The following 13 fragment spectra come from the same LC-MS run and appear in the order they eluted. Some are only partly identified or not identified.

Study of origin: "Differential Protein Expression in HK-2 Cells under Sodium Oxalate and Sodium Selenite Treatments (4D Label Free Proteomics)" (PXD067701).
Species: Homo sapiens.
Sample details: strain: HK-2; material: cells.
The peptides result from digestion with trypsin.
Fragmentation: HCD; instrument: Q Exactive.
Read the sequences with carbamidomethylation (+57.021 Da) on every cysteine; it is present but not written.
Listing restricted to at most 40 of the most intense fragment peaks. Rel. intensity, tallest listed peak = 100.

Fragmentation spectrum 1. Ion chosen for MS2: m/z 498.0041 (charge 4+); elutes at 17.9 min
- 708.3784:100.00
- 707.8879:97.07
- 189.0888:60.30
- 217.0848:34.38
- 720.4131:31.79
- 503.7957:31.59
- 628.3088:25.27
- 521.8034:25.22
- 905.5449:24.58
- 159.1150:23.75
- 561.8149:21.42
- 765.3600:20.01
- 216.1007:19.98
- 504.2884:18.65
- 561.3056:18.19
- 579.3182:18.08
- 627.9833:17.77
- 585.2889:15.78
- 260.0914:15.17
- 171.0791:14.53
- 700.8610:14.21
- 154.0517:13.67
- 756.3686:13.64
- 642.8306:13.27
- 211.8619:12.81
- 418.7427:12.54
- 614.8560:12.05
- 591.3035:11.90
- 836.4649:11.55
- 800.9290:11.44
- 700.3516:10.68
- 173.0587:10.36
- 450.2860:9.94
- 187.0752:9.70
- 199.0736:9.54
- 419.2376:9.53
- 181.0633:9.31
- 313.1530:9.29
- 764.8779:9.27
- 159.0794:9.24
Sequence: SEGDSVGESVHGKPSVVYR
Probability correct: 0.90
Ions assigned:
189.09 a2
199.07 b2-H2O
217.08 b2
260.09 int GDS
521.80 y9^2+
614.86 y11^2+
707.89 y13^2+
720.41 y6
800.93 y15^2+
905.54 y8

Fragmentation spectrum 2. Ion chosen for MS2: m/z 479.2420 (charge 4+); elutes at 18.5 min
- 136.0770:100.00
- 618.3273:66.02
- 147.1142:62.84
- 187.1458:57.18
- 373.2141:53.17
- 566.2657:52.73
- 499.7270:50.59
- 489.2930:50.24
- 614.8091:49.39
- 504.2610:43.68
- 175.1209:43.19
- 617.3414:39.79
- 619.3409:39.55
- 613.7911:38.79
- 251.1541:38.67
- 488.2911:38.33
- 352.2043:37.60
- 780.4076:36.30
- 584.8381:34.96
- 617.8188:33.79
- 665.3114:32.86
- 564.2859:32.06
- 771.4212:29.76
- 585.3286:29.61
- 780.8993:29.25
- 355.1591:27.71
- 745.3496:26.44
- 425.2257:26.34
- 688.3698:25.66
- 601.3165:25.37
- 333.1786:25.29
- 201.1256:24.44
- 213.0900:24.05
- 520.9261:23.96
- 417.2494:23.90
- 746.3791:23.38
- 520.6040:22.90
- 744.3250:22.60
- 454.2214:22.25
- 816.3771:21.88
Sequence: HQHHLQGCLDALGHYK
Probability correct: 0.90
Ions assigned:
136.08 immonium Y
147.11 y1
499.73 b8^2+
504.26 y4
617.34 y5

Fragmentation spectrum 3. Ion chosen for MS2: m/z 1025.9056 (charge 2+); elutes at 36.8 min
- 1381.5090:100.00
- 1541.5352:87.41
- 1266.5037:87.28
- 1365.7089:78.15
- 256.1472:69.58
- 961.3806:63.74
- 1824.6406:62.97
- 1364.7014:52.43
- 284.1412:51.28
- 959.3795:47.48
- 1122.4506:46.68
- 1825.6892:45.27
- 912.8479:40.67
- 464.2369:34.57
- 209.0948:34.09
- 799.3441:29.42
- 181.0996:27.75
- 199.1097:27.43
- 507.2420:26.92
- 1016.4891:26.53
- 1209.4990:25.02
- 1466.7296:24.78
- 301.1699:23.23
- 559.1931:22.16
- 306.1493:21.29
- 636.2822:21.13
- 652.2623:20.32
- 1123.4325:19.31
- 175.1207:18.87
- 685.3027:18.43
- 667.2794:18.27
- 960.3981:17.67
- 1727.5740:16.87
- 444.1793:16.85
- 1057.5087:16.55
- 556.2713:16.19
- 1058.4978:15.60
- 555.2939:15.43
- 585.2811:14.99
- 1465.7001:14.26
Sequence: EPPWCDGSYCYECTAR
Probability correct: 0.99
Ions assigned:
175.12 y1
199.11 a2
209.09 b2-H2O
256.15 int PW-CO
284.14 int PW
306.15 b3-H2O
507.24 y4
636.28 y5
652.26 b5-H2O
799.34 y6
912.85 y14^2+
959.38 y7
961.38 y15^2+
1122.45 y8
1209.50 y9
1266.50 y10
1381.51 y11
1541.54 y12
Likely interfering peptide: EGPHYTPPIPNYQPPEGR, charge 2, m/z 1025.01; its peaks: y5 555.29, b6 685.30, y9 1057.51, y12 1364.70

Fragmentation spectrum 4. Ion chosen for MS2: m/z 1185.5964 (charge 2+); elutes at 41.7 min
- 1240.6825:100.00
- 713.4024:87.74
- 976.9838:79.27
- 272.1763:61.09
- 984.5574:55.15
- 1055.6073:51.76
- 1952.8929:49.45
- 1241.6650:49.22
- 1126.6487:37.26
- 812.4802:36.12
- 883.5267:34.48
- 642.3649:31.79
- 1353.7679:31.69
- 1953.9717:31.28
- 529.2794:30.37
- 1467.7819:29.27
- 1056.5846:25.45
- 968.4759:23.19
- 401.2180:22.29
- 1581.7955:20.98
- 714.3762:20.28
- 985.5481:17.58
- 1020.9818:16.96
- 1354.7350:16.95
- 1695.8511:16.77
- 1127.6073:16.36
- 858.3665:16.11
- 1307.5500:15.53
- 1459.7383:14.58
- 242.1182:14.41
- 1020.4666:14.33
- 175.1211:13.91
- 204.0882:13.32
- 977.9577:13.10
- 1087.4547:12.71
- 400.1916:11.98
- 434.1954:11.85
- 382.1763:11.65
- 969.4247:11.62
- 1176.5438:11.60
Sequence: ASTASPCNNNINAATAVALQEPR
Probability correct: 0.99
Ions assigned:
175.12 y1
242.12 b3-H2O
272.18 y2
400.19 b5-H2O
401.22 y3
529.28 y4
642.36 y5
713.40 y6
812.48 y7
968.48 y18-NH3^2+
976.98 y18^2+
984.56 y9
1055.61 y10
1126.65 y11
1240.68 y12
1353.77 y13

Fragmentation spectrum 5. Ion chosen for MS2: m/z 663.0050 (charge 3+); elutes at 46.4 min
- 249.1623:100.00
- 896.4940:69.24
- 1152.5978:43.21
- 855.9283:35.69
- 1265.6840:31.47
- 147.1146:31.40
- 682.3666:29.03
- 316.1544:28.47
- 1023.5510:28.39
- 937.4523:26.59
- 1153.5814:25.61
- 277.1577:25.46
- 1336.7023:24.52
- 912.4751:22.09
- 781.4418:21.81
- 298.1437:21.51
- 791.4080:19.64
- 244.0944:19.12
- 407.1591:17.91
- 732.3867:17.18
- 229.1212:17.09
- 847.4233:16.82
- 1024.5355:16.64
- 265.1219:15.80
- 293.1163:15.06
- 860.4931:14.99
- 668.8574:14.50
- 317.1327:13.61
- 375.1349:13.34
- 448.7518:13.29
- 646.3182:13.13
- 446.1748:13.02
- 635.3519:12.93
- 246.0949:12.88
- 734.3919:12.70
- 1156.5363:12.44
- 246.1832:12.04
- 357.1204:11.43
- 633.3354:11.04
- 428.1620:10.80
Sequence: LYGCLDRLFVCASWAR
Probability correct: 0.60
Ions assigned:
249.16 a2
277.16 b2
633.34 y10^2+
855.93 y14^2+
937.45 y15^2+

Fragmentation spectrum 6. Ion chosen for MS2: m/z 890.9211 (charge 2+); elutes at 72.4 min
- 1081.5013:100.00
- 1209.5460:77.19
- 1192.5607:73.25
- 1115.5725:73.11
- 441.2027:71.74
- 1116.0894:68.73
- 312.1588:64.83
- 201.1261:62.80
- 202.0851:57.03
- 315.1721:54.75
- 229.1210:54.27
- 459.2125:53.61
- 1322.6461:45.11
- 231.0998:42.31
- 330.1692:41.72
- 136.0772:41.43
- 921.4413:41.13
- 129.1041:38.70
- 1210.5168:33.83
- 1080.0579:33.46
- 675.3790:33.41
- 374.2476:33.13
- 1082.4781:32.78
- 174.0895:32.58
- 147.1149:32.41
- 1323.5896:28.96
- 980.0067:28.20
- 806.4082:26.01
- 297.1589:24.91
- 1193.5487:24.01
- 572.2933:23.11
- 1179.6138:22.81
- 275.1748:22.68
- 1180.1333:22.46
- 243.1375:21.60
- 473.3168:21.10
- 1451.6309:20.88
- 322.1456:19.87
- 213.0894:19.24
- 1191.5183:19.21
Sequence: DLTEIQCDMSDVNLK
Probability correct: 0.99
Ions assigned:
129.10 y1-H2O
147.11 y1
201.13 a2
229.12 b2
312.16 b3-H2O
330.17 b3
374.25 y3
441.20 b4-H2O
459.21 b4
473.32 y4
572.29 b5
675.38 y6
806.41 y7
921.44 y8
1191.52 y10-H2O
1209.55 y10
1322.65 y11
1451.63 y12

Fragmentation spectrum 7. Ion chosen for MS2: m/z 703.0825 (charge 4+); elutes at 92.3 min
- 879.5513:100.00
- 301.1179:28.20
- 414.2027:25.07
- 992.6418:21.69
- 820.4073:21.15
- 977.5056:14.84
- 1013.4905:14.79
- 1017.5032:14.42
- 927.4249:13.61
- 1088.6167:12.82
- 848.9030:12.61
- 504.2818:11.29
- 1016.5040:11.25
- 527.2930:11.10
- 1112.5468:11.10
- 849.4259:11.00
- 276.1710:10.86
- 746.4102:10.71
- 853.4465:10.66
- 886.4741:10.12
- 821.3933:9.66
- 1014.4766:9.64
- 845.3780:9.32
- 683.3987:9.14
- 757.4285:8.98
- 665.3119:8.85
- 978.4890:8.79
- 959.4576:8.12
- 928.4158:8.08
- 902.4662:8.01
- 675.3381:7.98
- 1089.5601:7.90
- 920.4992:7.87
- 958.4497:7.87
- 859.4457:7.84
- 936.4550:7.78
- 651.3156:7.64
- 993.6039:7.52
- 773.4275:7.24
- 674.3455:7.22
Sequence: KNQMYFDWGPGEMLVCETSFNKK
Probability correct: 0.90
Ions assigned:
665.31 b5
820.41 y14^2+
848.90 y15^2+
853.45 y7
927.42 b7
1013.49 y8
1112.55 y9

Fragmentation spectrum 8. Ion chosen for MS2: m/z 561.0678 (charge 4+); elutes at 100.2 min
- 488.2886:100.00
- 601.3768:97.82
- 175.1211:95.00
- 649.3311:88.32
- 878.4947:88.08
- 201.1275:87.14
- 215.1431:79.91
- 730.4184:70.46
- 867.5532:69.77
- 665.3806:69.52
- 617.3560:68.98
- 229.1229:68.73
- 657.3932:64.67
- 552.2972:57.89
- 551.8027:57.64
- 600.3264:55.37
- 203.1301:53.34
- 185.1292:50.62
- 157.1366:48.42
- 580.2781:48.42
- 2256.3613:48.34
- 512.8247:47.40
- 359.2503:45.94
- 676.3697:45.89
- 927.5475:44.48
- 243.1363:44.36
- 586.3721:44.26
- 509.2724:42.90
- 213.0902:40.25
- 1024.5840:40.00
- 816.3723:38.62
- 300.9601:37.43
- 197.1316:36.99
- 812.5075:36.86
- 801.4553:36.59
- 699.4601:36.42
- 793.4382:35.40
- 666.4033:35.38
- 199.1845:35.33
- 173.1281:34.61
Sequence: GHNSALLQIHQLQAELEALR
Probability correct: 0.90
Ions assigned:
175.12 y1
488.29 y4
600.33 b11^2+
601.38 y5
730.42 y6
801.46 y7
1024.58 y9-H2O

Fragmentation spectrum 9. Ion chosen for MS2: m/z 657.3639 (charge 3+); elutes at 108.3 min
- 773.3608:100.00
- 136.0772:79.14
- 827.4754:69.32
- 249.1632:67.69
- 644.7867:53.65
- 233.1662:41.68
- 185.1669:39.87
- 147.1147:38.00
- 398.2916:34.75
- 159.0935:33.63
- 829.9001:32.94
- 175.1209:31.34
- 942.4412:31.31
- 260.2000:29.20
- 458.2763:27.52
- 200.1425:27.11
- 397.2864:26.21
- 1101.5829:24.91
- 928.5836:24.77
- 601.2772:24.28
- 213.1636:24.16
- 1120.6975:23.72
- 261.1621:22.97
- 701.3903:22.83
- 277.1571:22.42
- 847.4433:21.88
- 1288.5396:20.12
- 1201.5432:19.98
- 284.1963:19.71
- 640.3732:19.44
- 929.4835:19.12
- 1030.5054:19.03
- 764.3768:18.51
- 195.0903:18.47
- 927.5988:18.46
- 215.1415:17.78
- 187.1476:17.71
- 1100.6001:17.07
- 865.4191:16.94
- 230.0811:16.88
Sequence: LYELLTHCIPPEIIMK
Probability correct: 0.90
Ions assigned:
136.08 immonium Y
147.11 y1
249.16 a2
277.16 b2
827.48 y7
847.44 y14^2+
1030.51 b8
1100.60 y9

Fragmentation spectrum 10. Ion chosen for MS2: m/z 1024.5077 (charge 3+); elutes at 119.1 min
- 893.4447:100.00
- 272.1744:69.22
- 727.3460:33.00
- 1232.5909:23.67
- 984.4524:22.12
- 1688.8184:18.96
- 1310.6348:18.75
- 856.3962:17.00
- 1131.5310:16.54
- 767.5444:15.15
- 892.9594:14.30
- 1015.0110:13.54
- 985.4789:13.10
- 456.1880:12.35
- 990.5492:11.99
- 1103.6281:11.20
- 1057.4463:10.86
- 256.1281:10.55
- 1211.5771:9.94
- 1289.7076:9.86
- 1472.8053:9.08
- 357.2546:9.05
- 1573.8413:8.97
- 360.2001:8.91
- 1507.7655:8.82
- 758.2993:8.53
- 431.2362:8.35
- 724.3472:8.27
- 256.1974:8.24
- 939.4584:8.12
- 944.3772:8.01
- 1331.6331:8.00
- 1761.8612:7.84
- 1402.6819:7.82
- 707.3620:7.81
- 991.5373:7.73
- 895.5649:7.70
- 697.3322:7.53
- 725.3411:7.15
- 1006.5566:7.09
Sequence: EYYIQLESGQVPVYAVTFQEPENDPR
Probability correct: 0.90
Ions assigned:
272.17 y2
431.24 int PVYA
456.19 b3
697.33 b5
727.35 y6
856.40 y7
939.46 b7
984.45 y8
1015.01 y18-NH3^2+
1131.53 y20^2+
1211.58 b10
1232.59 y10
1310.63 b11
1331.63 y11
1402.68 y12
1761.86 y15

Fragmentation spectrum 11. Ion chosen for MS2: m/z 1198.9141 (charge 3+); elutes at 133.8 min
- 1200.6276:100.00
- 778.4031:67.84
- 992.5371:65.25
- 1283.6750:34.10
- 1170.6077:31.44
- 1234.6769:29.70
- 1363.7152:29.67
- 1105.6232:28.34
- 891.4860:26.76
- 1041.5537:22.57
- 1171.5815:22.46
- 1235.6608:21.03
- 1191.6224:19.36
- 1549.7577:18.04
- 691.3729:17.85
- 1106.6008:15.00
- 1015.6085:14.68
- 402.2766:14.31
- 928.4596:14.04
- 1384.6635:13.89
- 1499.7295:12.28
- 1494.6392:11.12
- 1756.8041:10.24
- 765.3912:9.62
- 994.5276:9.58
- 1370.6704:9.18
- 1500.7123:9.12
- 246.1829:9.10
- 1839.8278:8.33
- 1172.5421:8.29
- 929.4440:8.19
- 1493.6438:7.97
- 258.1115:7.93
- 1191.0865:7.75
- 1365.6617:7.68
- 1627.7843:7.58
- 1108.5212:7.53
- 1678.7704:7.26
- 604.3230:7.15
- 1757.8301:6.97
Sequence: GLIDHQTYLELSEQECEWEEITISSSDGVVK
Probability correct: 0.99
Ions assigned:
246.18 y2
258.11 int EQ
402.28 y4
604.32 y6
691.37 y7
765.39 b7
778.40 y8
891.49 y9
928.46 b8
992.54 y10
1041.55 b9
1105.62 y11
1170.61 b10
1234.68 y12
1283.68 b11
1363.72 y13
1370.67 b12
1499.73 b13
1549.76 y14
1627.78 b14
1756.80 b15

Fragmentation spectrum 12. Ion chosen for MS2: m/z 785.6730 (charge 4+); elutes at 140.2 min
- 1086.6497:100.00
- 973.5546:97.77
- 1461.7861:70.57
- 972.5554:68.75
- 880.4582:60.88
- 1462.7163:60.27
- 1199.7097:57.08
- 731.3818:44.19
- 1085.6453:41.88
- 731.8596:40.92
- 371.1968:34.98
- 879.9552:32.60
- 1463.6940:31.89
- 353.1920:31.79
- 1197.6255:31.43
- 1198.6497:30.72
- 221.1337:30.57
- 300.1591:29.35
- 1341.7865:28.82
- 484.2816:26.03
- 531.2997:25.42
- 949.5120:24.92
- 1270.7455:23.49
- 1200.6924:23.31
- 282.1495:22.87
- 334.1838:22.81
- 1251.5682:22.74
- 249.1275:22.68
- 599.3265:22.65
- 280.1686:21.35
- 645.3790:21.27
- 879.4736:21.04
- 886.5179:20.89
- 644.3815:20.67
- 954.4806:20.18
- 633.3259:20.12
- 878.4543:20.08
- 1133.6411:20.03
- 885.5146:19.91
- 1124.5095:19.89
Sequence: FTSILQHAVEALAPSLPLQEDFVYHWK
Probability correct: 0.60
Ions assigned:
221.13 a2
249.13 b2
282.15 int AVE-H2O
300.16 int AVE
371.20 int LQE
599.33 b11^2+
633.33 y4
731.38 b14-NH3^2+
879.47 b17-H2O^2+
879.96 y14^2+
880.46 b8-H2O
1197.63 b11
1251.57 y9
1461.79 b14-NH3

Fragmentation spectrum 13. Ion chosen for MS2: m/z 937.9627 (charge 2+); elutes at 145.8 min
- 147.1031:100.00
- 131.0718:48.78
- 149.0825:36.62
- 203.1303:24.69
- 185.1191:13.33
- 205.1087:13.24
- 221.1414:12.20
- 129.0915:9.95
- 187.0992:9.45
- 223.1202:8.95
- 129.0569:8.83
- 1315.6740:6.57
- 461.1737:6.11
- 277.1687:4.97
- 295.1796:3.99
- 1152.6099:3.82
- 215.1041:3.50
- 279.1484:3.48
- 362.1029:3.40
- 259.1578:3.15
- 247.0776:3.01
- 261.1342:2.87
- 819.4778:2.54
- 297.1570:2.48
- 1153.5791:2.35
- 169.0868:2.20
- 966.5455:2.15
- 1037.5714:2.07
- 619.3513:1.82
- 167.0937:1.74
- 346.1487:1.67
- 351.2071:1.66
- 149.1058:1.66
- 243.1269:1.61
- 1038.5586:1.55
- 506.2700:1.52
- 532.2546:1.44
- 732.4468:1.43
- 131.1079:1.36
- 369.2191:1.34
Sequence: VDMDVYDAFSILDMLK
Probability correct: 0.90
Ions assigned:
215.10 b2
346.15 b3
461.17 b4
506.27 y4
619.35 y5
732.45 y6
819.48 y7
966.55 y8
1037.57 y9
1152.61 y10
1315.67 y11